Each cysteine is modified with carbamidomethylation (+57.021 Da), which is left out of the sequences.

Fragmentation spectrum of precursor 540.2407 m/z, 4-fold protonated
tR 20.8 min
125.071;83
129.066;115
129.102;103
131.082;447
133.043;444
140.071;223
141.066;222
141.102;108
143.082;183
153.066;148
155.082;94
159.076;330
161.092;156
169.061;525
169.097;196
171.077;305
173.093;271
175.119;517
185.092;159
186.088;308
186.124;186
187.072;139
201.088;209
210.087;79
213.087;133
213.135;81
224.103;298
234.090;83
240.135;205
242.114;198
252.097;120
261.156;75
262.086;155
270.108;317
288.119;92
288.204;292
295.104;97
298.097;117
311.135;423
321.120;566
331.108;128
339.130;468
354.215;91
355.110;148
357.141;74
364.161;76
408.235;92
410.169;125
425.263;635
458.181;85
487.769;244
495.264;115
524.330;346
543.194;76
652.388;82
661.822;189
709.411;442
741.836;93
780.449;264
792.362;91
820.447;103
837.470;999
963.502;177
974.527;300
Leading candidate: EGTSAETCSTCHGAGQVHLR
Est. probability: 0.99
Mods: only the fixed ones
Elemental formula: C84H136N30O33S2
Error: +0.4 ppm
Share of listed intensity explained: 56%
Bonds covered: 14 of 19
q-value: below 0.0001
Protein: Chaperone protein DnaJ (dnaJ, B4F2V6)
Protein positions: 156-175
Taxon: Proteus mirabilis
Observed mass: 2156.934 Da
Order not shown by the fragments: E1-G2, S4-E6, S9-C11
Labelled peaks:
  129.066 int(GA)
  133.043 Imm-C(cam)
  159.076 a2
  169.061 b2-H2O
  173.093 int(AE-CO)
  175.119 y1
  186.088 int(GQ)
  187.072 b2
  201.088 int(AE)
  213.135 y3^2+
  234.090 int(TC-CO)
  262.086 int(TC)
  270.108 b3-H2O
  288.119 b3
  288.204 y2
  298.097 int(CH)
  357.141 b4-H2O
  408.235 y3-NH3
  425.263 y3
  487.769 y9^2+
  524.330 y4
  652.388 y5
  661.822 y12^2+
  709.411 y6
  741.836 y13^2+
  780.449 y7
  792.362 y14^2+
  820.447 y8-NH3
  837.470 y8
  974.527 y9

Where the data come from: The study covers Candida albicans and Proteus mirabilis HI4320. Recorded for this sample: strain: HI4320; medium: KBM cell culture medium; treatment: none (unconditioned medium); time: 5 h. enzyme=trypsin. Source instrument: Q Exactive HF.